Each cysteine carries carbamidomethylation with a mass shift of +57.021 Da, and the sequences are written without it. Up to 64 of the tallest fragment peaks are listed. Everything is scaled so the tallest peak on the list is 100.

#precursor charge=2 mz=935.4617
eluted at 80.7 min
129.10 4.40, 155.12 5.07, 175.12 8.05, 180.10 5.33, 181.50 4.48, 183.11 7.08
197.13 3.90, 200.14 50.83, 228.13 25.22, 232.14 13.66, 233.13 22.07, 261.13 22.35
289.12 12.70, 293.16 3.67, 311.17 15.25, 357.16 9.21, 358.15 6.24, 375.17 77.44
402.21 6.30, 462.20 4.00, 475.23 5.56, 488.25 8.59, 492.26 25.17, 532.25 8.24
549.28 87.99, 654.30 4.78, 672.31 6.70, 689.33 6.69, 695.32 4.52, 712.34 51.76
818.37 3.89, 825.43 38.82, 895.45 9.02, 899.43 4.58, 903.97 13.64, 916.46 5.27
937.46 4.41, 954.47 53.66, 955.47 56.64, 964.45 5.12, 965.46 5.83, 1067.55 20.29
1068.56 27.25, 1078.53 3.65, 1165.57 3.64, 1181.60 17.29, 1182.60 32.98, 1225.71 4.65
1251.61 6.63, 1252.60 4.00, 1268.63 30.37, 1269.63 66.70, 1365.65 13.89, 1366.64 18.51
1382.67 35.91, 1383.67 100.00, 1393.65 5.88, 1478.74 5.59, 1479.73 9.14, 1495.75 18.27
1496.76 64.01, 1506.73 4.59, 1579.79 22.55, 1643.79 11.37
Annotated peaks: 175.12 y1, 232.14 y2, 492.26 y4, 549.28 y5, 712.34 y6, 825.43 y7, 954.47 y8, 1067.55 y9, 1181.60 y10, 1268.63 y11, 1382.67 y12, 1495.75 y13, 228.13 b2, 375.17 b3, 488.25 b4, 689.33 b6, 916.46 b8, 475.23 y4-NH3, 532.25 y5-NH3, 695.32 y6-NH3, 1365.65 y12-NH3, 1478.74 y13-NH3, 311.17 b3-CH4SO, 357.16 b3-H2O, 358.15 b3-NH3, 899.43 b8-NH3, 200.14 a2, 233.13 internal IM(ox)-CO, 261.13 internal IM(ox), 462.20 internal M(ox)LNS, 955.47 y8 iso1, 1366.64 y12-NH3 iso1, 1479.73 y13-NH3 iso1
Candidates, best first:
1. NIM(ox)LNSNIELYGPYGR, near certain
Modified residues: oxidation on M3; Chemical formula: C82H128N22O26S; Calculated monoisotopic mass: 1868.9091 Da; Error: -0.1 ppm; Matched intensity: 63%; From protein: Photosynthetic NDH subunit of subcomplex B 3 (KIW84_058175, A0A9D4X5N7); Residues: 85-100; Taxon: Pisum sativum; Precursor neutral mass: 1868.909 Da; Residues whose order the peaks leave open: N1-I2, P13-Y14

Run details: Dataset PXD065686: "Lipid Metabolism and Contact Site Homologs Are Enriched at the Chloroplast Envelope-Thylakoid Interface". The sample analysed here came from Lathyrus oleraceus. Conditions of this sample: material: chloroplast membrane fraction; extract: sucrose gradient membrane fraction, in-gel tryptic digest. The digestion used trypsin. Data were collected on Orbitrap Eclipse.